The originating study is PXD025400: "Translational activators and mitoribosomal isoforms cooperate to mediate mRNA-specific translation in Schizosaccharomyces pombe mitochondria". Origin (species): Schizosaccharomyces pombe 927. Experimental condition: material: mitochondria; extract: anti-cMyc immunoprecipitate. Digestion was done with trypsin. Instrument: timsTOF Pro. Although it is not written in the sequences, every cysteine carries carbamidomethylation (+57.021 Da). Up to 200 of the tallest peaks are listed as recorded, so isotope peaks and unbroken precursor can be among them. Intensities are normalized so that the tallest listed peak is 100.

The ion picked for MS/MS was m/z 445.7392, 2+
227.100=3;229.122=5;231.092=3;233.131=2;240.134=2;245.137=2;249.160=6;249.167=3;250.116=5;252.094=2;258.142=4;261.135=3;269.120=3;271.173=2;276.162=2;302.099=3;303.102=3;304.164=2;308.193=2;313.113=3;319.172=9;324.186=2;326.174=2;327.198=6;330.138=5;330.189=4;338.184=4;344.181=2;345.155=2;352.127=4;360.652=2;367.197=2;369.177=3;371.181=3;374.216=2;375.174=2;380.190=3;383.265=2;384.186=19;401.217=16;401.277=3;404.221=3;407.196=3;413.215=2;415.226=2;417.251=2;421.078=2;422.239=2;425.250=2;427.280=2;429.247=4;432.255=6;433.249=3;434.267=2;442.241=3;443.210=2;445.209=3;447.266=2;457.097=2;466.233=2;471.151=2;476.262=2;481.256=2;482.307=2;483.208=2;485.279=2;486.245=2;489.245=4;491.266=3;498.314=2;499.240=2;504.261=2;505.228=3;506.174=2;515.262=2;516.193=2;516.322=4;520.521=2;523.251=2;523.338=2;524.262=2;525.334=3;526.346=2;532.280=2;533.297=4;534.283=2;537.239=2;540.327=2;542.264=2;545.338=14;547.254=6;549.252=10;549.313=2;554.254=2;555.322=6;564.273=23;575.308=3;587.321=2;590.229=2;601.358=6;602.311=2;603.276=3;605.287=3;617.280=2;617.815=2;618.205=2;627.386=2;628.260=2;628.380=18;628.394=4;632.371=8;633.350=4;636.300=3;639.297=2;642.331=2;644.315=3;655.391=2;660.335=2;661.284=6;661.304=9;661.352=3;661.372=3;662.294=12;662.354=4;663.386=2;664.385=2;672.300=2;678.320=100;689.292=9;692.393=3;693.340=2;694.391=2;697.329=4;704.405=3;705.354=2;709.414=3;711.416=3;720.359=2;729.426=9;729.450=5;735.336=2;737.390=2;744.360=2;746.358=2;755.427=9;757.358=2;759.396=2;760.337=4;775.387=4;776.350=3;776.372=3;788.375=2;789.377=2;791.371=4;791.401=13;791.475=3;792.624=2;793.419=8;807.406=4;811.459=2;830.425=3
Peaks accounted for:
304.164  y2 +ER
401.217  y3 +P
564.273  y4 +Y
678.320  y5 +N
791.401  y6 +L
327.198  b3 +VLN
587.321  b5 +YP
384.186  y3-NH3
547.254  y4-NH3
661.284  y5-NH3
ID: VLNYPER (99%)
Mods: none
Chemical formula: C40H63N11O12
Monoisotopic mass: 889.4658 Da
Matched intensity: 28%
Observed mass: 889.464 Da